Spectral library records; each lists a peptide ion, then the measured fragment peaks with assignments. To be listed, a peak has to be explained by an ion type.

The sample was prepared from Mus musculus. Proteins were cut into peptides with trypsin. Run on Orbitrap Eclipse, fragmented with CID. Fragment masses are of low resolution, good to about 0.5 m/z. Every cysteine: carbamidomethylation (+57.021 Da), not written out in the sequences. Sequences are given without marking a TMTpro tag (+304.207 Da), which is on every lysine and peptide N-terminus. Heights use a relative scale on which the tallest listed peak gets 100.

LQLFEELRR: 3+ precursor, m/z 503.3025
m=175.1 h=17 y1
m=287.2 h=10 y4 2+
m=418.4 h=52 b1
m=468.2 h=14 b5 2+
m=546.4 h=33 b2
m=556.4 h=12 y4-NH3
m=659.4 h=34 b3
m=667.6 h=100 b8 2+
m=685.4 h=19 y5-NH3
m=832.5 h=9 y6-NH3
m=935.6 h=9 b5
m=1064.7 h=11 b6
Confidence in the match: 99%